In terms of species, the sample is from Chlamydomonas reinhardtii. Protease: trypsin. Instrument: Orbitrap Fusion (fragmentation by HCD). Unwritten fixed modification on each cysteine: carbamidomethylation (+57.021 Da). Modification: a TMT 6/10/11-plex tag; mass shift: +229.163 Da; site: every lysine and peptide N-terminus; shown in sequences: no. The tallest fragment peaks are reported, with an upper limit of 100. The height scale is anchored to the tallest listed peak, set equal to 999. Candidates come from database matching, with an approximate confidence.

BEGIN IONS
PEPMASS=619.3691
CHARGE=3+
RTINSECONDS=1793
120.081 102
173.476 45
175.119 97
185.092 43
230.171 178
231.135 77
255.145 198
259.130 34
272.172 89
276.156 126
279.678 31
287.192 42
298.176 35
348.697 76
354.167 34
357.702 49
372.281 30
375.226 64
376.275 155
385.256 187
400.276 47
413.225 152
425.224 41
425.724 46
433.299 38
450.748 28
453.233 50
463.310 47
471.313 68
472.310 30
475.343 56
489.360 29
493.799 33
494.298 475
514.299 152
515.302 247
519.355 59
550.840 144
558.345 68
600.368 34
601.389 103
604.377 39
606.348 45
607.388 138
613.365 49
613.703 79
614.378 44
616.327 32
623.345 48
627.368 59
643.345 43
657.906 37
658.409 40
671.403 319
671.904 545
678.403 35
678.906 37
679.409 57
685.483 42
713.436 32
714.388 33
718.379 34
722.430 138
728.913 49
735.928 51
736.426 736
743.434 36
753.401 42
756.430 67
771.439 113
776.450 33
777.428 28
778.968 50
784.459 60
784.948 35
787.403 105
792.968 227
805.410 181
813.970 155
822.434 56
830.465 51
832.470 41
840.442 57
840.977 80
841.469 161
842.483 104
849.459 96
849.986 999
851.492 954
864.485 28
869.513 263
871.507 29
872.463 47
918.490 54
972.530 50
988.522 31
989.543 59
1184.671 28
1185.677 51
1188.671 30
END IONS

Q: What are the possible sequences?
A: GIDKDILEELPR, confident, 99%

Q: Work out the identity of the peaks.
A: y1 = 175.119, y2 = 272.172, y3 = 385.256, y4 = 514.299, y5 = 643.345, y6 = 756.430, y7 = 869.513, y9^2 = 671.403, y10^2 = 728.913, b1 = 287.192, b2 = 400.276, b3 = 515.302, b5^2 = 494.298, b6^2 = 550.840, b7^2 = 607.388, b8^2 = 671.904, b9^2 = 736.426, b10^2 = 792.968, y2-17 = 255.145, y7-18 = 851.492, y11-18^2 = 776.450, b10-17^2 = 784.459, a2 = 372.281, precursor-18^3 = 613.365, cleaved tag = 230.171, precursor-18^3 M+1 = 613.703

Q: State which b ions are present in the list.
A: b1, b2, b3, b5, b6, b7, b8, b9 and b10.